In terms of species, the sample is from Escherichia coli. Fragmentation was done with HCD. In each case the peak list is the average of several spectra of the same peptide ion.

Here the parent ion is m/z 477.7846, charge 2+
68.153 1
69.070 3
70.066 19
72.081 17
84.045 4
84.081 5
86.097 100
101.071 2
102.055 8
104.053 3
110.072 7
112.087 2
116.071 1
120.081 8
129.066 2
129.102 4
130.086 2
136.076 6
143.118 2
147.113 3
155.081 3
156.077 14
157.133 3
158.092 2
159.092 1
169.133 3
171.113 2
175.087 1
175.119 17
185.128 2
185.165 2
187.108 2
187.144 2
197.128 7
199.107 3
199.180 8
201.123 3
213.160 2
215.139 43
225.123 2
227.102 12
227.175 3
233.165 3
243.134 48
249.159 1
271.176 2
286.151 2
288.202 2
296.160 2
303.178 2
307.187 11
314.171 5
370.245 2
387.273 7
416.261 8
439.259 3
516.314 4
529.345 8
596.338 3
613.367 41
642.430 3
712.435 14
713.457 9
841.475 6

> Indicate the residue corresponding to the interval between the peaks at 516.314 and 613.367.
The spacing of 97.053 matches proline (P), whose residue mass is 97.053.

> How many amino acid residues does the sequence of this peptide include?
8 residues in total.

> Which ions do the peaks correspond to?
175.119 → y1 +R
288.202 → y2 +L
387.273 → y3 +V
516.314 → y4 +E
613.367 → y5 +P
307.187 → y5^2
712.435 → y6 +V
841.475 → y7 +E
243.134 → b2 +IE
439.259 → b4 +VP
158.092 → y1-NH3
271.176 → y2-NH3
370.245 → y3-NH3
596.338 → y5-NH3
225.123 → b2-H2O
215.139 → a2
169.133 → int VP-CO
185.165 → int VL-CO
197.128 → int VP
199.107 → int PE-CO
213.160 → int VL
227.102 → int PE
70.066 → imm P
72.081 → imm V
84.045 → imm E-H2O
86.097 → imm L/I
102.055 → imm E
112.087 → imm R-NH3

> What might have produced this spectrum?
IEVPEVLR, very high

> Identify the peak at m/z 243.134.
The m/z 243.134 peak is b2, meaning the first 2 residues (IE), charge 1+.